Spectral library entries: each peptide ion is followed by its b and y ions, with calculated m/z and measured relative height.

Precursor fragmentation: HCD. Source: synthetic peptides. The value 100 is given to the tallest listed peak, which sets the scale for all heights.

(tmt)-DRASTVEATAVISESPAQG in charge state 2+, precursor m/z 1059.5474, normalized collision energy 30
204.098 19 y2
275.135 6 y3
345.197 7 b1
372.188 45 y4
459.220 12 y5
501.298 3 b2
580.809 10 b9 2+
616.328 32 b10 2+
659.367 2 b4
665.862 37 b11 2+
675.294 2 y7
722.404 13 b12 2+
760.415 1 b5
765.920 7 b13 2+
788.378 3 y8
830.441 8 b14 2+
859.484 3 b6
873.957 13 b15 2+
922.484 1 b16 2+
958.002 4 b17 2+
988.526 6 b7
1022.031 6 b18 2+
1059.532 100 y11
1160.611 3 b9
1231.648 6 b10
1330.716 11 b11
1443.800 6 b12
1530.833 1 b13
1659.875 5 b14
1746.907 6 b15

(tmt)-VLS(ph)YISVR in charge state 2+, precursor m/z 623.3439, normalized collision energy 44
175.119 100 y1
274.187 13 y2
329.239 56 b1
361.219 21 y3
442.323 23 b2
474.303 11 y4
637.367 12 y5

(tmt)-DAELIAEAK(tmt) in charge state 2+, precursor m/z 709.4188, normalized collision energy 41
345.197 41 b1
376.276 24 y1
416.234 23 b2
447.313 31 y2
545.277 100 b3
576.355 15 y3
647.393 26 y4
658.361 68 b4
760.477 13 y5
771.445 30 b5
842.482 18 b6
873.561 7 y6
971.525 14 b7
1002.603 3 y7
1042.562 3 b8
1073.640 5 y8

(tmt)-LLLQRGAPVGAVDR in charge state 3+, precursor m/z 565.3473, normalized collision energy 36
175.119 100 y1
290.146 3 y2
343.254 16 b1
357.201 16 y7 2+
389.214 2 y3
427.295 20 b5 2+
455.805 6 b6 2+
456.338 27 b2
460.251 3 y4
491.324 14 b7 2+
499.281 3 y10 2+
517.273 27 y5
539.850 4 b8 2+
563.310 3 y11 2+
569.422 27 b3
589.385 9 b9 2+
616.341 13 y6
617.895 36 b10 2+
619.852 8 y12 2+
653.414 55 b11 2+
676.394 24 y13 2+
697.481 13 b4
702.948 15 b12 2+
713.394 57 y7
760.462 86 b13 2+
784.431 9 y8
841.453 35 y9
981.641 2 b7
1305.820 2 b11

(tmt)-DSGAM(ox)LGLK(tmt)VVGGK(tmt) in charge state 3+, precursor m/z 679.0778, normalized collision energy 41
345.197 58 b1
376.276 27 y1
432.229 19 b2
433.297 22 y2
489.251 21 b3
490.319 100 y3
523.360 20 y6 2+
560.288 47 b4
579.902 7 y7 2+
589.387 81 y4
608.413 27 y8 2+
664.955 19 y9 2+
674.389 17 b9 2+
688.456 54 y5
707.323 7 b5
723.923 1 b10 2+
801.968 2 b12 2+
820.407 3 b6
830.479 7 b13 2+
846.018 2 y13 2+
877.429 5 b7
990.513 3 b8
1045.713 6 y6
1215.819 4 y8

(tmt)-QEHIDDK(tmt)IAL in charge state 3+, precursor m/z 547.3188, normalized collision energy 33
132.102 4 y1
203.139 6 y2
312.669 100 b3 2+
358.229 4 b1
369.211 23 b4 2+
426.724 38 b5 2+
484.238 43 b6 2+
487.271 34 b2
577.343 2 y8 2+
624.330 66 b3
662.867 17 b7 2+
673.481 9 y4
719.409 4 b8 2+
754.927 2 b9 2+
788.508 11 y5
903.535 32 y6
1016.619 6 y7

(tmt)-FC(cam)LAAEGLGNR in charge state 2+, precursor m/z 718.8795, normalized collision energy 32
175.119 54 y1
289.162 3 y2
346.183 12 y3
377.239 64 b1
459.267 5 y4
516.289 100 y5
537.269 45 b2
645.331 18 y6
650.353 38 b3
716.369 32 y7
721.390 62 b4
787.406 43 y8
792.428 47 b5
900.490 29 y9
921.470 60 b6
978.492 41 b7
1060.520 46 y10
1091.576 18 b8
1148.597 10 b9
1262.640 13 b10

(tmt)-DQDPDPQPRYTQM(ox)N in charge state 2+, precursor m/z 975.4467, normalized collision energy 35
280.096 2 y2
345.197 19 b1
473.256 8 b2
588.283 100 b3
639.817 1 b9 2+
685.335 1 b4
800.362 83 b5
835.902 2 b12 2+
909.420 1 b13 2+
925.420 1 y7
1025.474 6 b7
1150.531 17 y9
1362.611 4 y11

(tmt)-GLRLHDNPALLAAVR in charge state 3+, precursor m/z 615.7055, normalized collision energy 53
175.119 100 y1
274.187 7 y2
278.692 22 b3 2+
287.192 61 b1
345.224 5 y3
357.237 2 y7 2+
400.276 44 b2
403.764 15 b5 2+
416.262 12 y4
461.277 78 b6 2+
518.298 66 b7 2+
529.346 10 y5
556.377 7 b3
566.825 34 b8 2+
602.343 10 b9 2+
642.430 7 y6
669.461 5 b4
713.467 5 y7
810.520 7 y8
921.547 12 b6
924.562 5 y9
1035.590 7 b7

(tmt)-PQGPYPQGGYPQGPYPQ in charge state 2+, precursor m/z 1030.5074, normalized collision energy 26
147.076 6 y1
244.129 100 y2
407.193 4 y3
455.282 4 b2
504.245 8 y4
512.303 2 b3
561.267 20 y5
689.325 1 y6
772.419 18 b5
786.378 45 y7
949.441 2 y8
997.530 7 b7
1054.552 3 b8
1111.573 6 b9
1274.637 50 b10
1288.596 3 y12
1499.748 11 b12
1556.770 5 b13
1816.886 4 b15

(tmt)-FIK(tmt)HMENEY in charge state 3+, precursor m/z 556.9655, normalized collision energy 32
182.081 10 y1
311.124 1 y2
377.239 4 b1
424.294 34 b3 2+
490.323 3 b2
492.823 100 b4 2+
558.344 29 b5 2+
622.865 37 b6 2+
679.886 37 b7 2+
744.408 17 b8 2+
847.581 2 b3